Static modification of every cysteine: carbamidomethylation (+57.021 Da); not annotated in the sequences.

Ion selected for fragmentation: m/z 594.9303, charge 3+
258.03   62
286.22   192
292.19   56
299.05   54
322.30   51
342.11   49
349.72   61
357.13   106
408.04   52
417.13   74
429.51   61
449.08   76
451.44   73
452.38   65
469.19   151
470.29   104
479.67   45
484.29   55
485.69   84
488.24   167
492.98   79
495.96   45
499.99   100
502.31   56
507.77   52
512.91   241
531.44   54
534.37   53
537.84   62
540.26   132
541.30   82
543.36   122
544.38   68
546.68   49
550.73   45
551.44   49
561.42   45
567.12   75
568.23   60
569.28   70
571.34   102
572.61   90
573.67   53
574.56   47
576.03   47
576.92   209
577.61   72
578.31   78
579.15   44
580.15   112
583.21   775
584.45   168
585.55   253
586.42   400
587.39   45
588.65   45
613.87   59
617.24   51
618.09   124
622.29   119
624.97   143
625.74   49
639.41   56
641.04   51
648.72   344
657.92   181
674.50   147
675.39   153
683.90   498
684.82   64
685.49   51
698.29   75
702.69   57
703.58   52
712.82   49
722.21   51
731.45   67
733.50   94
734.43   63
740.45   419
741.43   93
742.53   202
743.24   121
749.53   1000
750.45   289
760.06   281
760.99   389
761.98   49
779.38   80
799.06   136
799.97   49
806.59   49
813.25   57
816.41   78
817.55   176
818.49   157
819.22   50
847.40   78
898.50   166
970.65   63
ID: DGLMATHDEDTGAFFR (0.99)
Modified residues: none
Chemical formula: C76H111N21O27S
Theoretical neutral mass: 1781.7679 Da
Error: +0.7 ppm
Explained intensity: 30%
Backbone bonds with an ion: 8 of 15
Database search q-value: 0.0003
Protein match: Phospholipase D (KP509_21G083200, A0A8T2SBY7)
Location: 288-303
Species: Ceratopteris richardii
Precursor neutral mass: 1781.769 Da
Residues whose order the peaks leave open: D1-L3, T6-E9, T11-G12, F15-R16
Explained peaks:
286.22,b3
322.30,y2
417.13,b4
469.19,y3
485.69,b9++
488.24,b5
540.26,y4
543.36,b10++
571.34,b6-H2O
622.29,b12++
648.72,y11++
657.92,b13++
683.90,y12++
740.45,y13-H2O++
749.53,y13++

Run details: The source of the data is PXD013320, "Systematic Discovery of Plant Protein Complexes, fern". Sample from Ceratopteris richardii. Recorded for this sample: run type: fraction series; material: frond extract; extract: native extract, size exclusion chromatography. Protease used: trypsin. The mass spectrometer used for acquisition was Orbitrap Fusion. Fragments were measured at unit resolution, so match them within 0.5 m/z.